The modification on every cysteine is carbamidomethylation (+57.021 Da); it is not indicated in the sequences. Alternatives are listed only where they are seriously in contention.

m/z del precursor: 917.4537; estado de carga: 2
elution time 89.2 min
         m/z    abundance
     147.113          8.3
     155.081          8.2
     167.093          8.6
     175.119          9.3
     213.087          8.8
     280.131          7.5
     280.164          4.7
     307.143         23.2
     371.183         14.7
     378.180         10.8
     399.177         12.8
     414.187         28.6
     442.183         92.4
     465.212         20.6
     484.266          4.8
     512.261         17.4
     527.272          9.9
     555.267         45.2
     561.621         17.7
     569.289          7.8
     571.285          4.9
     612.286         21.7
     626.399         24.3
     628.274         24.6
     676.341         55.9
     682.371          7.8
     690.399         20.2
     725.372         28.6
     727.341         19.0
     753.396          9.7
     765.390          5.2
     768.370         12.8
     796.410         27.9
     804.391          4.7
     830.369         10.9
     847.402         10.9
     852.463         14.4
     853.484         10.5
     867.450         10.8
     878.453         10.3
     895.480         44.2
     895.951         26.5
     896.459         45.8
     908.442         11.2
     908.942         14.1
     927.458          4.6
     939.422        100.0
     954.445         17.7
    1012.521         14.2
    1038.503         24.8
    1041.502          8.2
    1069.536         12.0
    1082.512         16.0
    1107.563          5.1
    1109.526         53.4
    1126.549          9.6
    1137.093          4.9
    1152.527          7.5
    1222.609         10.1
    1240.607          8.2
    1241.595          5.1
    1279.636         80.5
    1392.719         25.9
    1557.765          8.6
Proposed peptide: [+43.0058]-GFGHIGIAVPDVYSACK (confidence 0.99)
Modified residues: carbamylation on the N-terminus
Molecular formula: C82H124N22O24S
Precursor error: +2.7 ppm
Explained intensity: 62%
Cleavages seen: 13 of 16
Protein's organism: Homo sapiens
Precursor neutral mass: 1832.893 Da
Order not shown by the fragments: G1-G3, P10-D11
Interpreted peaks: y8 = 939.422, b4 = 442.183, y12 = 1279.636, b13-H2O²⁺ = 676.341, y10 = 1109.526, b5 = 555.267, b9 = 895.480, b7 = 725.372, a4 = 414.187, b8 = 796.410, y13 = 1392.719, y5 = 628.274, y2 = 307.143, b6 = 612.286, y4 = 465.212, y6 = 727.341, p-NH3²⁺ = 908.942, p-H2O²⁺ = 908.442, y3 = 378.180, y11 = 1222.609, a5 = 527.272, PD internal = 213.087, y1 = 147.113, y14²⁺ = 765.390, b11 = 1107.563

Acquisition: Sample from Homo sapiens. Sample conditions: strain: NB4; material: cells; medium: RPMI-1640; method: label-free nanoLC-MS/MS, Q Exactive, Top10 HCD. Proteins were subjected to digestion with trypsin. Ion dissociation was performed by HCD.